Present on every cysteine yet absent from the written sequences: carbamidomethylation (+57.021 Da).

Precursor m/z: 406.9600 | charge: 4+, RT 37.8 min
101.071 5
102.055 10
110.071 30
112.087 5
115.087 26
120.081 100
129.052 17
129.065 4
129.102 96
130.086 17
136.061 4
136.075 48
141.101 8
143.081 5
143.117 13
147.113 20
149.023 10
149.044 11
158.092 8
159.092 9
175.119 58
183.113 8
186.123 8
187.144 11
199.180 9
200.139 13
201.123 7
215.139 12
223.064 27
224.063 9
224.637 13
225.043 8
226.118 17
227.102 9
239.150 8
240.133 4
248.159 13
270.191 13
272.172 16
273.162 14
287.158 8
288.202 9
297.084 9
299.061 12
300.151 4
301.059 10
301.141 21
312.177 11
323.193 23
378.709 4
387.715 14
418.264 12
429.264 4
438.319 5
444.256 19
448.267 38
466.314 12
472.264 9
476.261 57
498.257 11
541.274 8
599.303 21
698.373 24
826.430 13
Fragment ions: 120.081 is b2-NH3^2+; 175.119 is y1; 476.261 is b4; 136.075 is immonium Y; 448.267 is a4; 110.071 is immonium H; 698.373 is y5; 599.303 is y4; 826.430 is y6; 312.177 is y2; 498.257 is y3; 102.055 is immonium E; 159.092 is immonium W; 239.150 is b2-NH3; 158.092 is y1-NH3; 287.158 is b5^2+; 101.071 is immonium Q; 112.087 is immonium R-NH3
Ranked matches:
1. VRGYPEPQVTWHR | 0.90
PTMs: none; Molecular formula: C74H109N23O19; Theoretical neutral mass: 1623.8270 Da; Mass error: -9.9 ppm; Share of listed intensity explained: 43%; Cleavages seen: 8 of 12; From protein: Myosin light chain kinase, smooth muscle (MYLK, Q15746); Protein positions: 56-68; Organism: Homo sapiens; Observed mass: 1623.811 Da

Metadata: Species: Homo sapiens. The sample: material: primary fibroblasts; treatment: untreated control; extract: nuclear protein fraction; method: LC-MS/MS Q Exactive, data-dependent, label-free. The peptides come from proteins digested with trypsin. The technique used to fragment the peptides was HCD.